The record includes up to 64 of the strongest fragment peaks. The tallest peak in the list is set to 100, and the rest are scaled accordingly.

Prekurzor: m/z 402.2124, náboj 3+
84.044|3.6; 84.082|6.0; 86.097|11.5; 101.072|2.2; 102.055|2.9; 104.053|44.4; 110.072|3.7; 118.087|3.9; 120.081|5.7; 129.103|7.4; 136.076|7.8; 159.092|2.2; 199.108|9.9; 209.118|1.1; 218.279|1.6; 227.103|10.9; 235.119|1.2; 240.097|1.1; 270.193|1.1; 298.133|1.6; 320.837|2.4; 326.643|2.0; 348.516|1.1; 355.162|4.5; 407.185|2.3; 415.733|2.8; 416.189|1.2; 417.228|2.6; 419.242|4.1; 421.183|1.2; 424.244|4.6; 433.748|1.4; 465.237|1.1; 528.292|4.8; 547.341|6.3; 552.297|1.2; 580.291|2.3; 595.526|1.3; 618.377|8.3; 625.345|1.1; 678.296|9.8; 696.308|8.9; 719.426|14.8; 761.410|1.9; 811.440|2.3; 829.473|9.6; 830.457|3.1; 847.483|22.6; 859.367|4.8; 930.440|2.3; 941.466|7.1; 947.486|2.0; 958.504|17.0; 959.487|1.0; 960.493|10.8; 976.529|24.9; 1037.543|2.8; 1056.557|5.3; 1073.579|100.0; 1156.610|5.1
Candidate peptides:
* MPEQTAKRML (99%)
Share of listed intensity explained: 73%
From protein: Intraflagellar transport protein 81 homolog (IFT81, Q8WYA0)
Organism: Homo sapiens
Stretches of unproven order: R8-L10
Assigned peaks: 84.044 (imm(E-H2O)); 84.082 (imm(K-NH3)); 86.097 (imm(L/I)); 101.072 (imm(Q)); 102.055 (imm(E)); 104.053 (imm(M)); 199.108 (PE-CO internal); 227.103 (PE internal); 355.162 (PEQ internal); 415.733 (y(7)-NH3 2+); 419.242 (y(3)); 424.244 (y(7) 2+); 528.292 (y(9)-H2O 2+); 547.341 (y(4)); 618.377 (y(5)); 719.426 (y(6)); 829.473 (y(7)-H2O); 830.457 (y(7)-NH3); 847.483 (y(7)); 958.504 (y(8)-H2O); 976.529 (y(8)); 1056.557 (y(9)-NH3); 1073.579 (y(9))

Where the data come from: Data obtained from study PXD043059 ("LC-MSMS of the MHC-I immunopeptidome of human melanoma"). This one is from Homo sapiens. Measurement was carried out with no protease digestion. Data were collected on orbitrap.